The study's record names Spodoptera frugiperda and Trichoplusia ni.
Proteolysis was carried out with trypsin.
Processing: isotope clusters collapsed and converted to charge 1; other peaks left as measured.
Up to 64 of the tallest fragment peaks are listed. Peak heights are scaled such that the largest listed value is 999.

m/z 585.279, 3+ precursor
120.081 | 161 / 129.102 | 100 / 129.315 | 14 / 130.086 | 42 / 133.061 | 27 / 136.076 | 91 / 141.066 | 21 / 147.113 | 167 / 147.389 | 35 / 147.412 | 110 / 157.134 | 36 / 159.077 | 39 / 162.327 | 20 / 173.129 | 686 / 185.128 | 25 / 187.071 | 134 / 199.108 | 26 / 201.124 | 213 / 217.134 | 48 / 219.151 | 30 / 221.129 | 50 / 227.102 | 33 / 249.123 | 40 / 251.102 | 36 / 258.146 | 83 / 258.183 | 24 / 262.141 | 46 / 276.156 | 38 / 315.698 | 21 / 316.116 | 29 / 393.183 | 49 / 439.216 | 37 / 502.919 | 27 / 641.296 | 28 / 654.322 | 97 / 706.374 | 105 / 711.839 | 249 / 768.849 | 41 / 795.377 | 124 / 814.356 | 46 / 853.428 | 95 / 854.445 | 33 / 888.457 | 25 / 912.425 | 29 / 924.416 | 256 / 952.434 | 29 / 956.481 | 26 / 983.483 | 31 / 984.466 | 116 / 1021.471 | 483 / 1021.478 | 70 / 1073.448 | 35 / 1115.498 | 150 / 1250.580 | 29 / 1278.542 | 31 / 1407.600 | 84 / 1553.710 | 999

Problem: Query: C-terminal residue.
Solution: Lysine, symbol K.

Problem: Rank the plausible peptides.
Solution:
1. SLMDQARPDVAMYEK [0.99]

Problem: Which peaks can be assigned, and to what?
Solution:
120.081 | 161 [n/a] / 129.102 | 100 [y1-H2O] / 129.315 | 14 [n/a] / 130.086 | 42 [y1-NH3] / 133.061 | 27 [n/a] / 136.076 | 91 [Y immonium] / 141.066 | 21 [n/a] / 147.113 | 167 [y1] / 147.389 | 35 [n/a] / 147.412 | 110 [n/a] / 157.134 | 36 [n/a] / 159.077 | 39 [n/a] / 162.327 | 20 [n/a] / 173.129 | 686 [a2] / 185.128 | 25 [n/a] / 187.071 | 134 [n/a] / 199.108 | 26 [n/a] / 201.124 | 213 [b2] / 217.134 | 48 [n/a] / 219.151 | 30 [n/a] / 221.129 | 50 [n/a] / 227.102 | 33 [n/a] / 249.123 | 40 [n/a] / 251.102 | 36 [n/a] / 258.146 | 83 [y2-H2O] / 258.183 | 24 [n/a] / 262.141 | 46 [n/a] / 276.156 | 38 [y2] / 315.698 | 21 [n/a] / 316.116 | 29 [n/a] / 393.183 | 49 [b7-NH3++] / 439.216 | 37 [y3] / 502.919 | 27 [n/a] / 641.296 | 28 [y5] / 654.322 | 97 [y11++] / 706.374 | 105 [n/a] / 711.839 | 249 [y12++] / 768.849 | 41 [y13-NH3++] / 795.377 | 124 [n/a] / 814.356 | 46 [n/a] / 853.428 | 95 [n/a] / 854.445 | 33 [n/a] / 888.457 | 25 [n/a] / 912.425 | 29 [n/a] / 924.416 | 256 [n/a] / 952.434 | 29 [y8] / 956.481 | 26 [n/a] / 983.483 | 31 [n/a] / 984.466 | 116 [n/a] / 1021.471 | 483 [n/a] / 1021.478 | 70 [n/a] / 1073.448 | 35 [n/a] / 1115.498 | 150 [n/a] / 1250.580 | 29 [n/a] / 1278.542 | 31 [n/a] / 1407.600 | 84 [n/a] / 1553.710 | 999 [y13]